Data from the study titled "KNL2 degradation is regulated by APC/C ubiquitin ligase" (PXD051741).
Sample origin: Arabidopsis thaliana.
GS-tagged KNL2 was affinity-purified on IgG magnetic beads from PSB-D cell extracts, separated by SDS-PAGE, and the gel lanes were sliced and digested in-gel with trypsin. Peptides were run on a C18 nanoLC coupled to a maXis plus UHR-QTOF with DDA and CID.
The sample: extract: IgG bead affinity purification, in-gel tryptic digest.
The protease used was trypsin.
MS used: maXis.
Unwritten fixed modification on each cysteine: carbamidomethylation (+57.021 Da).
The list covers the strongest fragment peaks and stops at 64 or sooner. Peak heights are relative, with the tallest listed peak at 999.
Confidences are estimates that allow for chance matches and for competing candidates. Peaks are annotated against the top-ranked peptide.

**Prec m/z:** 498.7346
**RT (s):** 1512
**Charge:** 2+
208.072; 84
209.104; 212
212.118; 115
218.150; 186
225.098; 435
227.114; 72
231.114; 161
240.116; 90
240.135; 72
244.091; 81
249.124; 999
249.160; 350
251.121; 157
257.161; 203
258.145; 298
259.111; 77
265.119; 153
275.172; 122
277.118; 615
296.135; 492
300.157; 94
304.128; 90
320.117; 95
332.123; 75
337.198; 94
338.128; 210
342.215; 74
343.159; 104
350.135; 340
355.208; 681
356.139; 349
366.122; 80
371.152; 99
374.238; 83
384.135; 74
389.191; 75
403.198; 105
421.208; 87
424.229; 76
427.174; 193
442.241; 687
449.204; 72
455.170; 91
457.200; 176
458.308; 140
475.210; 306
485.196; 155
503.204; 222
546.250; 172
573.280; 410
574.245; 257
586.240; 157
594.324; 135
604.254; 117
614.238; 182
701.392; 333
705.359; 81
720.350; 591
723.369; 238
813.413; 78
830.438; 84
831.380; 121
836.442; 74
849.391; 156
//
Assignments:
mz,ion
218.150,y2 +AK
355.208,y3 +H
442.241,y4 +S
573.280,y5 +M
720.350,y6 +F
849.391,y7 +E
277.118,b2 +FE
337.198,y3-H2O
424.229,y4-H2O
831.380,y7-H2O
249.124,a2
296.135,SHA internal
338.128,MSH-H2O internal
356.139,MSH internal
427.174,MSHA internal
503.204,FMSH internal
Putative IDs:
- FEFMSHAK | 99%
Modified residues: none
Molecular formula: C46H65N11O12S
Monoisotopic mass: 995.4535 Da
Precursor error: +1.2 ppm
Share of listed intensity explained: 46%
Cleavages seen: 6 of 7